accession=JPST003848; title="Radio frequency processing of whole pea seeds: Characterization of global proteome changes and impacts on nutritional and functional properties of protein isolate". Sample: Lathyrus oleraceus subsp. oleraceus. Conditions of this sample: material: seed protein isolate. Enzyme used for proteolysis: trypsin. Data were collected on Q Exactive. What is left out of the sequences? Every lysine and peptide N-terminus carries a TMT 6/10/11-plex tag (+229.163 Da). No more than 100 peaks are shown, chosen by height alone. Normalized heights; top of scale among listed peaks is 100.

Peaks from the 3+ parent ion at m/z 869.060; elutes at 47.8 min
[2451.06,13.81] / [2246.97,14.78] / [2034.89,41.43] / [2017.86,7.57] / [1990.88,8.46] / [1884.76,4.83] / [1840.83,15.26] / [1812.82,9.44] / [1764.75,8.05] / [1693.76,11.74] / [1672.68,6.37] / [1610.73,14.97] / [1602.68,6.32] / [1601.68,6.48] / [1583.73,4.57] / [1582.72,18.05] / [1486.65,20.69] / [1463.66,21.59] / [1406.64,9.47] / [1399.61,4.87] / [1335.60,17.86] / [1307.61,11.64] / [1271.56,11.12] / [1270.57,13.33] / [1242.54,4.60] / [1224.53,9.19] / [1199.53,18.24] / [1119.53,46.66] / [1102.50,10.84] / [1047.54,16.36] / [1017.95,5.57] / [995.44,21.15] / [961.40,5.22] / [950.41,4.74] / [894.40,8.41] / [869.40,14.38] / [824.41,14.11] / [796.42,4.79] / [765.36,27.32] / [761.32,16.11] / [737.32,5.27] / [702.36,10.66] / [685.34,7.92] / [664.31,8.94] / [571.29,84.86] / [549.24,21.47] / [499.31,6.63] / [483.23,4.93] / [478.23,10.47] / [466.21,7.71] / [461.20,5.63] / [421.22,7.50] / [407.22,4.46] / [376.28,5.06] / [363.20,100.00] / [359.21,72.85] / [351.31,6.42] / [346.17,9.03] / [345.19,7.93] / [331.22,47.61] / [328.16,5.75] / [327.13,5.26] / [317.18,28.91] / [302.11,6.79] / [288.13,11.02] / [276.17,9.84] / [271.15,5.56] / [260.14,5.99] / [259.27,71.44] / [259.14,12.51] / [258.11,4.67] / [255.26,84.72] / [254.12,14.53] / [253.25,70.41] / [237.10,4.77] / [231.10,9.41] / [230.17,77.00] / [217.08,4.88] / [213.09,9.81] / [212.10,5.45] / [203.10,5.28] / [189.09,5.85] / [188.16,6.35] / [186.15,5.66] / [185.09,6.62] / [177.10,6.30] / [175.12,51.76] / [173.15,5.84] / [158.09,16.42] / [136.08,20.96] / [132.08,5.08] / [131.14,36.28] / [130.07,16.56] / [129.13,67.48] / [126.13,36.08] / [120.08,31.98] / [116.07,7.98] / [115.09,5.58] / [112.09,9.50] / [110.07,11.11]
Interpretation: EPDNRYDSEAGFTETWDSTR (near certain, 99%)
PTMs: only the fixed ones | Matched intensity: 70% | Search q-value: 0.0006 | Neutral mass: 2604.158 Da | Stretches of unproven order: P2-D3
Explained peaks: {"112.09": "R-NH3 immonium", "120.08": "F immonium", "126.13": "reporter ion", "129.13": "reporter ion", "131.14": "reporter ion", "136.08": "Y immonium", "158.09": "y1-NH3", "175.12": "y1", "185.09": "internal PD-CO", "189.09": "internal ST", "203.10": "internal TE-CO", "213.09": "internal PD", "217.08": "internal SE", "230.17": "tag ion", "231.10": "internal TE", "258.11": "internal EAG", "259.14": "y2-NH3", "260.14": "internal TW-CO", "271.15": "internal NR", "276.17": "y2", "288.13": "internal TW", "302.11": "internal WD", "327.13": "internal PDN", "331.22": "a1", "345.19": "y3-H2O", "346.17": "y3-NH3", "359.21": "b1", "363.20": "y3", "421.22": "b5^2", "461.20": "y4-NH3", "478.23": "y4", "483.23": "internal PDNR", "549.24": "internal DNRY", "571.29": "b3", "664.31": "y5", "685.34": "b4", "761.32": "internal PDNRYD", "765.36": "y6", "824.41": "b5-NH3", "894.40": "y7", "995.44": "y8", "1017.95": "y17^2", "1102.50": "b7-NH3", "1119.53": "b7", "1199.53": "y10", "1270.57": "y11", "1307.61": "a9", "1335.60": "b9", "1399.61": "y12", "1406.64": "b10", "1463.66": "b11", "1486.65": "y13", "1601.68": "y14", "1602.68": "y14 13C", "1610.73": "b12", "1693.76": "b13-H2O", "1764.75": "y15", "1812.82": "a14", "1840.83": "b14", "2017.86": "y17-NH3", "2034.89": "y17", "2246.97": "y19"}